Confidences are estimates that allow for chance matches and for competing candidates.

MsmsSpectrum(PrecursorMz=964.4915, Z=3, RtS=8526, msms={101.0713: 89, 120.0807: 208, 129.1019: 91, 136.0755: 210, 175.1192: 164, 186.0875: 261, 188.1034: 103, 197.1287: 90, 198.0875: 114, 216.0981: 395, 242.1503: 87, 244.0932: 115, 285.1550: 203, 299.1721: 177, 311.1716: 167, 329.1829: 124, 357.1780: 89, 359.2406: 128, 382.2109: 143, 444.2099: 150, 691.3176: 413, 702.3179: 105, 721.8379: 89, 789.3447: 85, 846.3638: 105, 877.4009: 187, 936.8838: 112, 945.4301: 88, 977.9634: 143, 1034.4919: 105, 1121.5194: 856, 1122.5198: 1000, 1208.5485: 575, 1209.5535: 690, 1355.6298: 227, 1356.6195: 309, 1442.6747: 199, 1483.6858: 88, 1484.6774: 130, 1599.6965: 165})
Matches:
#1 ANLQIGNILPVGQMPEGTIVC[+57.0215]C[+57.0215]LEHK (fairly high)
Calculated monoisotopic mass: 2890.4503 Da | Bond coverage: 6 of 25 | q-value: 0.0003 | Measured neutral mass: 2890.453 Da
Labelled peaks: 846.3638 (y6) | 945.4301 (y7) | 1442.6747 (y12) | 721.8379 (y12^2+) | 977.9634 (y17^2+) | 186.0875 (b2) | 299.1721 (b3) | 129.1019 (y1-18) | 101.0713 (immonium Q)

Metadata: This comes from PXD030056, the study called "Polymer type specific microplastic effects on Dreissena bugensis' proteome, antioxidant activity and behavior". Species: Dreissena rostriformis bugensis. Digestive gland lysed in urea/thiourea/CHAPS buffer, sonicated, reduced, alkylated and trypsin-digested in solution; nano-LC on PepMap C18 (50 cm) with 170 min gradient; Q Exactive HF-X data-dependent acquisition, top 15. The sample: material: digestive gland. Digestion was done with trypsin. The data come from Q Exactive HF-X.